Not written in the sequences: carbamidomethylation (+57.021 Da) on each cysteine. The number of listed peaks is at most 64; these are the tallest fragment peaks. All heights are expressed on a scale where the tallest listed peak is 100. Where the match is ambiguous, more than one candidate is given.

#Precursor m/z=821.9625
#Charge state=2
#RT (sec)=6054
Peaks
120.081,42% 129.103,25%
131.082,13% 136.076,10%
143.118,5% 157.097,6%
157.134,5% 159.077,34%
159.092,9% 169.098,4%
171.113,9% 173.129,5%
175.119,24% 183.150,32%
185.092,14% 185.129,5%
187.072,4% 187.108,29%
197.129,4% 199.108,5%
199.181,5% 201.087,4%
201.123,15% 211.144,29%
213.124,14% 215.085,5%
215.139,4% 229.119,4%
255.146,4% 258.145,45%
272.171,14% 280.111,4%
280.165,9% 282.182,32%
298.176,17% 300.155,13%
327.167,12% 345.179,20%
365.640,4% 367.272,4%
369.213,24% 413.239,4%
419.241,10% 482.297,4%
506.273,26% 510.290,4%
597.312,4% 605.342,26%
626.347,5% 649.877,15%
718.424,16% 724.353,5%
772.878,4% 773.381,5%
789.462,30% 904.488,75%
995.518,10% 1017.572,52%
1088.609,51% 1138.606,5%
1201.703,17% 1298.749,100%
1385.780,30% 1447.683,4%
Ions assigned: {"120.081": "immonium F", "131.082": "a2", "143.118": "int AV-CO", "157.097": "int SP-CO", "157.134": "int LA-CO", "159.077": "b2", "169.098": "int VS-H2O", "171.113": "int AV", "175.119": "y1", "183.150": "int PL-CO", "185.092": "int SP", "185.129": "int LA", "187.072": "int DA", "187.108": "int VS", "201.123": "int ID-CO", "211.144": "int PL", "229.119": "int ID", "255.146": "y2-NH3", "258.145": "b3", "272.171": "y2", "280.165": "int SPL-H2O", "282.182": "int PLA", "298.176": "int SPL", "300.155": "int AID", "327.167": "b4-H2O", "345.179": "b4", "369.213": "int SPLA", "413.239": "int LAID", "419.241": "y3", "506.273": "y4", "510.290": "int PLAID", "605.342": "y5", "626.347": "b7", "649.877": "y12^2", "718.424": "y6", "789.462": "y7", "904.488": "y8", "1017.572": "y9", "1088.609": "y10", "1201.703": "y11", "1298.749": "y12", "1385.780": "y13"}
First choice: SAVSPLAIDAIVSFPR [confident]
Chemical formula: C75H123N19O22 | Monoisotopic mass: 1641.9090 Da | Mass error: +0.9 ppm | Share of listed intensity explained: 87% | Bonds covered: 14 of 15 | Protein's organism: Myxococcus xanthus | Neutral mass: 1641.910 Da

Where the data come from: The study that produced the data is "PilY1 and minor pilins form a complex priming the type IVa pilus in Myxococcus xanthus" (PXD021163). Species: Myxococcus xanthus DK 1622. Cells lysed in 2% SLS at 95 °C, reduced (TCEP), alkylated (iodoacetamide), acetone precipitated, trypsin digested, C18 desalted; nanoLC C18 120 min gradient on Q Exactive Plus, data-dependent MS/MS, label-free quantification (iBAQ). The sample: strain: DK1622 derivative. enzyme=trypsin.